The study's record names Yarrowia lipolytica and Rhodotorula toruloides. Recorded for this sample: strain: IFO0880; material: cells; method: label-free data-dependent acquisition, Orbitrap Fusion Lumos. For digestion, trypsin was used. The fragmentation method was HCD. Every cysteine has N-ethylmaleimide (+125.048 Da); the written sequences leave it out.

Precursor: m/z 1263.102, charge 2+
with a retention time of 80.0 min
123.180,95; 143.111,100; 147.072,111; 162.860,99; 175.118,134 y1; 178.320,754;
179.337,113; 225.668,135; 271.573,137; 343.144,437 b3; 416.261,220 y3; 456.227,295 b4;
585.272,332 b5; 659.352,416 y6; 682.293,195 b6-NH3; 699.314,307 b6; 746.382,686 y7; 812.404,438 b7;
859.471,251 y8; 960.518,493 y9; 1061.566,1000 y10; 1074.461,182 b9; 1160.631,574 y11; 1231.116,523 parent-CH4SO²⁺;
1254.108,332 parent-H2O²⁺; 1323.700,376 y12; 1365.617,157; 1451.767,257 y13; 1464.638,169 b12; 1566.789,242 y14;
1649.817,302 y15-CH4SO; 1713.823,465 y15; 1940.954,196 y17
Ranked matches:
- PMNLENIM[Oxidation]DQYVTTLSGGELQR (confidence 99%)
Formula: C106H173N29O38S2 | Theoretical neutral mass: 2524.1938 Da | Matched intensity: 84% | Cleavages seen: 16 of 21 | Neutral mass: 2524.189 Da | Residues the ladder does not order: P1-N3, G17-E19, L20-Q21